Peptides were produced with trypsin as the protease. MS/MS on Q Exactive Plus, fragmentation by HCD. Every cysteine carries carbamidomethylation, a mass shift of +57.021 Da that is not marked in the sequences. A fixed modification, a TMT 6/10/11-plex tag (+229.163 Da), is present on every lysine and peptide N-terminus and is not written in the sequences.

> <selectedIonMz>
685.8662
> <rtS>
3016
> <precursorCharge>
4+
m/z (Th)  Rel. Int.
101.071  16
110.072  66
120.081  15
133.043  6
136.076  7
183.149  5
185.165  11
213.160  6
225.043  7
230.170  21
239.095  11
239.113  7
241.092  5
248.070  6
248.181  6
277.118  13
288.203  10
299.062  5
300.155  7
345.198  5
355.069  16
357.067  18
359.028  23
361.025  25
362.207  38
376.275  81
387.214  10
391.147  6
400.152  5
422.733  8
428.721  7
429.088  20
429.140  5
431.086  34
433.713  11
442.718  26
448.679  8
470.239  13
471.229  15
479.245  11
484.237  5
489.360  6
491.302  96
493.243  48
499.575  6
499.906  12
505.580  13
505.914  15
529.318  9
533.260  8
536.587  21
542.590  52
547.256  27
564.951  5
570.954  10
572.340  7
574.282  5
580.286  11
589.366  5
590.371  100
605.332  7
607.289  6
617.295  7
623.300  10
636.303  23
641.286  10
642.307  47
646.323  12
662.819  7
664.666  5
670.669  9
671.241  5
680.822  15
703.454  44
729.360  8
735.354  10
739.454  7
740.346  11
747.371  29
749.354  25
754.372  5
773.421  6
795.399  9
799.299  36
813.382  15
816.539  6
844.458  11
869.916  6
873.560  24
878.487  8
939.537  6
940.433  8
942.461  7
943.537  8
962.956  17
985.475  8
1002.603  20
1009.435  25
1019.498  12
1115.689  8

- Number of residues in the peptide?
  Length: 20 residues.

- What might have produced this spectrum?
  DSDVTHTPMFHQIEGLLVDK
Confidence: 99%

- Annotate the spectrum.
  101.071 [immonium Q], 110.072 [immonium H], 120.081 [immonium F], 185.165 [internal LV-CO], 213.160 [internal LV], 230.170 [intact tag], 239.113 [internal TH], 300.155 [internal IEG], 345.198 [b1], 376.275 [y1], 433.713 [b6-H2O^2+], 442.718 [b6^2+], 484.237 [b7-H2O^2+], 491.302 [y2], 493.243 [b7^2+], 499.906 [b11^3+], 542.590 [b12^3+], 547.256 [b3], 580.286 [b13^3+], 590.371 [y3], 607.289 [b9^2+], 623.300 [b14^3+], 641.286 [internal PMFHQ], 642.307 [b15^3+], 646.323 [b4], 680.822 [b10^2+], 703.454 [y4], 729.360 [b5-H2O], 740.346 [b11-H2O^2+], 747.371 [b5], 749.354 [b11^2+], 754.372 [internal PMFHQI], 813.382 [b12^2+], 816.539 [y5], 869.916 [b13^2+], 873.560 [y6], 878.487 [y13^2+], 962.956 [b15^2+], 985.475 [b7], 1002.603 [y7], 1019.498 [b16^2+], 1115.689 [y8]

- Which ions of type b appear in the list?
  b1, b3, b4, b5, b6, b7, b9, b10, b11, b12, b13, b14, b15 and b16.

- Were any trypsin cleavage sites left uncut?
  Zero missed sites.

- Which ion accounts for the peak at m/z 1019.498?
  m/z: 1019.498 | Ion: b16^2+ | Description: the first 16 residues (DSDVTHTPMFHQIEGL), charge 2+